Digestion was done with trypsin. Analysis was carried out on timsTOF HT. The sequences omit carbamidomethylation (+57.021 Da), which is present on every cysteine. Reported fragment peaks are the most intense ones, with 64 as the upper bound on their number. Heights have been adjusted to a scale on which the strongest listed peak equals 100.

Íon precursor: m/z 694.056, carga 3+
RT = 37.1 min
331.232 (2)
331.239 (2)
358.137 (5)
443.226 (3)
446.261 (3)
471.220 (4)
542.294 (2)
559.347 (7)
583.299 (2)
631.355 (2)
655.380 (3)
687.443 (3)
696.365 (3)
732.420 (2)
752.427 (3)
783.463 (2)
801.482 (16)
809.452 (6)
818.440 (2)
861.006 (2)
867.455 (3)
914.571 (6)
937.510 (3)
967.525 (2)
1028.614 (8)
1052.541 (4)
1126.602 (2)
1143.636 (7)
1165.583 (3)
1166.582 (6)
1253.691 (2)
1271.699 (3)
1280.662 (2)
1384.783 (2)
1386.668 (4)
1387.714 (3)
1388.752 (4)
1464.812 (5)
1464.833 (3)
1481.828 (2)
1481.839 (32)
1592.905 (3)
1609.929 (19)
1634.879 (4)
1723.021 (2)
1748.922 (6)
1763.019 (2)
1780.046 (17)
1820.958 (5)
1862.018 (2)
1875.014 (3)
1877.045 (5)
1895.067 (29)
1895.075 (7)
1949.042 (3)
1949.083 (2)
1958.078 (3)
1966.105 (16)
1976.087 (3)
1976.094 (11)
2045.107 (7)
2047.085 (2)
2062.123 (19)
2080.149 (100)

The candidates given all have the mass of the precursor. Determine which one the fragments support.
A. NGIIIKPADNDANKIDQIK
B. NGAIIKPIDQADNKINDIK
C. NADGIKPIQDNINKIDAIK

Answer: C
b and y ions with a match: 3 for A, 3 for B and 26 for C.

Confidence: 99%
Identified fragments:
  331.232 y3
  358.137 b4
  443.226 a5
  446.261 y4
  471.220 b5
  559.347 y5
  687.443 y6
  696.365 b7
  732.420 y13-H2O++
  801.482 y7
  809.452 b8
  914.571 y8
  937.510 b9
  967.525 b18++
  1028.614 y9
  1052.541 b10
  1126.602 y10-NH3
  1143.636 y10
  1166.582 b11
  1253.691 y11-H2O
  1271.699 y11
  1384.783 y12
  1464.812 y13-NH3
  1481.828 y13
  1592.905 y14-NH3
  1609.929 y14
  1634.879 b15
  1723.021 y15
  1763.019 y16-NH3
  1780.046 y16
  1820.958 b17
  1877.045 y17-H2O
  1895.067 y17
  1949.083 y18-NH3
  1966.105 y18
  2080.149 precursor